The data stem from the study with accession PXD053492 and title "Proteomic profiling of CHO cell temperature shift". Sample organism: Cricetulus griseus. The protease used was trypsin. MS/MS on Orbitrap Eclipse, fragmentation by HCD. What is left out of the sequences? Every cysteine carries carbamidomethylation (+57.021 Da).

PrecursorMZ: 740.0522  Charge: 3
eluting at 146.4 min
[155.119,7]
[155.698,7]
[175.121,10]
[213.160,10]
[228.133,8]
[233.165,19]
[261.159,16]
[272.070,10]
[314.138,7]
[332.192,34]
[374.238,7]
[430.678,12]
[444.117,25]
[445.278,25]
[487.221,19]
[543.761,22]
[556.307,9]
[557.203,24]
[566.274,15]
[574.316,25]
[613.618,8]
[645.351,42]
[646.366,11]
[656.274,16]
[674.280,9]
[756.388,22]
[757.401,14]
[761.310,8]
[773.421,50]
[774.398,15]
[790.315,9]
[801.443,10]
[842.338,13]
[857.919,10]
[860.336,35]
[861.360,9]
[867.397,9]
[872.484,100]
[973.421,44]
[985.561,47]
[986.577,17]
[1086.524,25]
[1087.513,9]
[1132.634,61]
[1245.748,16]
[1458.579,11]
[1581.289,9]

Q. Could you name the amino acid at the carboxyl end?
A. K (lysine).

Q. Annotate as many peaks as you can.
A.
m/z 332.192: y3 +GQK
m/z 445.278: y4 +I
m/z 574.316: y5 +E
m/z 645.351: y6 +A
m/z 773.421: y7 +Q
m/z 872.484: y8 +V
m/z 985.561: y9 +I
m/z 1132.634: y10 +F
m/z 674.280: b6
m/z 860.336: b8 +DA
m/z 973.421: b9 +L
m/z 1086.524: b10 +I
m/z 556.307: y5-H2O
m/z 756.388: y7-NH3
m/z 272.070: b2-H2O
m/z 444.117: b4-H2O
m/z 557.203: b5-H2O
m/z 656.274: b6-H2O
m/z 842.338: b8-H2O
m/z 213.160: internal-LV
m/z 228.133: internal-VQ
m/z 233.165: internal-IF-CO
m/z 261.159: internal-IF

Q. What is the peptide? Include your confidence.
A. ECDGLVDALIFIVQAEIGQK
ID confidence: secure, 99%

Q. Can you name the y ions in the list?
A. y3, y4, y5, y6, y7, y8, y9 and y10.

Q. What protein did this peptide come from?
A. Catenin delta-1 isoform X9 (Ctnnd1, A0A9J7JUF5), residues 550 to 569.

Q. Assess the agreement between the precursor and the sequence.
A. Error -0.2 ppm vs. calculated m/z 740.0523.

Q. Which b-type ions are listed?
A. b6, b8, b9 and b10.